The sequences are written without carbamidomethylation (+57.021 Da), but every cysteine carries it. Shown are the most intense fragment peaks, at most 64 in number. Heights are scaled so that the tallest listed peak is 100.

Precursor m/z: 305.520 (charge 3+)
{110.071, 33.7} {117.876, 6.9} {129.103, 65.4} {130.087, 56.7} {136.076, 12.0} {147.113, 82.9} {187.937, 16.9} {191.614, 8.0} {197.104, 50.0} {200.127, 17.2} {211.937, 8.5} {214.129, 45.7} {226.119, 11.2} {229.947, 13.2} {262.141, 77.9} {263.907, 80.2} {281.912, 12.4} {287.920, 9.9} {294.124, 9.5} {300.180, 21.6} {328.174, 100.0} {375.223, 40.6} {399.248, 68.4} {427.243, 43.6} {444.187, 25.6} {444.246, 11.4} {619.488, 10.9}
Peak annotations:
* 147.113 = y1 +K
* 262.141 = y2 +D
* 375.223 = y3 +L
* 214.129 = b2 +GR
* 328.174 = b3 +N
* 427.243 = b4 +V
* 129.103 = y1-H2O
* 130.087 = y1-NH3
* 197.104 = b2-NH3
* 300.180 = a3
* 399.248 = a4
Peptide: GRNVLLDK, 50%; GRNVLIDK, 50%

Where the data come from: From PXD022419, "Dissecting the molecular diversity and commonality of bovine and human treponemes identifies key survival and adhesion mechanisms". The digest was prepared with trypsin. Measurements were performed with Q Exactive as the instrument.